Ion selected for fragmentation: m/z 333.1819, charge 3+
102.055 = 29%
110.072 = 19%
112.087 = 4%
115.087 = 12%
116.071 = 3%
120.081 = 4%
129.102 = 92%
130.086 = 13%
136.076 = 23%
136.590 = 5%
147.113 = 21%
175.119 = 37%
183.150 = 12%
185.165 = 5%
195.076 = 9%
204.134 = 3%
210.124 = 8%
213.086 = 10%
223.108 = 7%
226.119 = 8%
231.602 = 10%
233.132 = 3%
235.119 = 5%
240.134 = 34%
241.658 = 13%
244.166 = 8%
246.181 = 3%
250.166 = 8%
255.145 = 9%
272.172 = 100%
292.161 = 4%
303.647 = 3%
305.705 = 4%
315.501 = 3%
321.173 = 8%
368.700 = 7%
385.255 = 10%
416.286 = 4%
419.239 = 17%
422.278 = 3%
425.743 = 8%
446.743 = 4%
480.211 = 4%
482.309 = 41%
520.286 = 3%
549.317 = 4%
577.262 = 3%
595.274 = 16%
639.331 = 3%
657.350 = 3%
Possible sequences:
- EEEKPLPR - almost certain, 99%
Backbone bonds with an ion: 5 of 7
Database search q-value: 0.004
Protein's organism: Mus musculus
Precursor neutral mass: 996.524 Da
Order not shown by the fragments: none
Fragment annotation: {"y(2)+": 272.172, "y(4)+": 482.309, "y(1)+": 175.119, "a(1)+": 102.055, "b(5)-H2O+": 595.274, "y(4)++": 241.658, "y(3)+": 385.255, "y(2)-NH3+": 255.145, "y(7)-H2O++": 425.743, "y(2)++": 136.590, "Imm-R-NH3": 112.087, "y(5)++": 305.705}

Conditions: Biological source: Mus musculus. Digested with trypsin. Note that the instrument was Q Exactive.